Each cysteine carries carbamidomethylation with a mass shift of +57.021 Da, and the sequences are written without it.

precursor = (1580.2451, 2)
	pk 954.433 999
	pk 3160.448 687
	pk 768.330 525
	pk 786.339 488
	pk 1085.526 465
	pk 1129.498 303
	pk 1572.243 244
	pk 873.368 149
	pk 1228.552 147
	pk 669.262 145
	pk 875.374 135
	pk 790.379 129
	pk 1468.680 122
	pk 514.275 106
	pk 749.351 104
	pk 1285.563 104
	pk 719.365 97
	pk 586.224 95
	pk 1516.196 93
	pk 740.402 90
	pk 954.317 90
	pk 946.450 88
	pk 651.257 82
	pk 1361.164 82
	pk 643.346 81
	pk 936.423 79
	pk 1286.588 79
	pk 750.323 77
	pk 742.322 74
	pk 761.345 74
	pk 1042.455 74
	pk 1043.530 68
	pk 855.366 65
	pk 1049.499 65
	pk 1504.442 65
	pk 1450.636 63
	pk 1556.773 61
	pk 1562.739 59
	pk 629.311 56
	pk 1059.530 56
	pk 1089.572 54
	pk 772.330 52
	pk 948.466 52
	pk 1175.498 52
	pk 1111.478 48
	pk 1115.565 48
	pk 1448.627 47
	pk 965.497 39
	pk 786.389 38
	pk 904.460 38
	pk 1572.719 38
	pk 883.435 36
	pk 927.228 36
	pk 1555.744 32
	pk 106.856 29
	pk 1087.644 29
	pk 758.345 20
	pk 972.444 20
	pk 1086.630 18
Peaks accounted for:
719.365 → y7
1042.455 → y9 +CY
1129.498 → y10 +S
1228.552 → y11 +V
1285.563 → y12 +G
1448.627 → y13 +Y
586.224 → b6
786.339 → b8 +TV
873.368 → b9 +S
972.444 → b10 +V
1085.526 → b11 +L
1555.744 → b16
1111.478 → y10-18
1516.196 → y30-17^2+
669.262 → b7-18
768.330 → b8-18
855.366 → b9-18
954.433 → b10-18
758.345 → a8
Interpretation: (-17.03)-QLGCGSTVSVLPGNTTGVYGVSCYGSESALR
Certainty: highly likely
Elemental formula: C133H211N37O48S2
Theoretical neutral mass: 3158.4649 Da
Cleavages seen: 12 of 30
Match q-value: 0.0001
Order taken from the database: Q1-S6, T7-V8, P12-T16, G17-V18, C23-Y24, G25-R31

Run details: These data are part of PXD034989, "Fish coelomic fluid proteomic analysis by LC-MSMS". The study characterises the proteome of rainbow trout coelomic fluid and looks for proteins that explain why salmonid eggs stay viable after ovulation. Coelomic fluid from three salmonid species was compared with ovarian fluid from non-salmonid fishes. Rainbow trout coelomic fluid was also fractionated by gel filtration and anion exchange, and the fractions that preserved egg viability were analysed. Digestion was done with trypsin. MS used: timsTOF Pro.